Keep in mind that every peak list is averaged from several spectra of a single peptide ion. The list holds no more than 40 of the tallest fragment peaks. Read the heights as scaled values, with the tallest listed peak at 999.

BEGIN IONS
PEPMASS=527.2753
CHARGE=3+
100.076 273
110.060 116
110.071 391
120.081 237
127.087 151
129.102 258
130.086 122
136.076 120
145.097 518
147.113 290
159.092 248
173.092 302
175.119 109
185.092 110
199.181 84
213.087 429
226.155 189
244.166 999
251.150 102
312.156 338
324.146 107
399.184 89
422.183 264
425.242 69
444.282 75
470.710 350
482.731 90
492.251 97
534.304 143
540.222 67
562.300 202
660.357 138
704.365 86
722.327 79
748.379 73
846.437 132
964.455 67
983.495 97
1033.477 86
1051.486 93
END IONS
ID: ATPDVLHWTDSLPK
Reliability: 0.99
Mods: none
Intensity explained: 70%
From protein: Acetyl-coenzyme A synthetase (acs, P27550)
Taxon: Escherichia coli
Peak labels: [(147.11, "y(1)"), (244.17, "y(2)"), (444.28, "y(4)"), (660.36, "y(6)"), (846.44, "y(7)"), (983.50, "y(8)"), (492.25, "y(8)(2+)"), (704.37, "y(12)(2+)"), (173.09, "b(2)"), (129.10, "y(1)-H2O"), (130.09, "y(1)-NH3"), (226.16, "y(2)-H2O"), (145.10, "a(2)"), (185.09, "int PD-CO"), (213.09, "int PD"), (251.15, "int LH"), (312.16, "int PDV"), (324.15, "int HW"), (425.24, "int PDVL"), (540.22, "int HWTD"), (562.30, "int PDVLH"), (748.38, "int PDVLHW"), (110.07, "imm(H)"), (159.09, "imm(W)")]

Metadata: Source organism: Escherichia coli. The fragments were produced by HCD.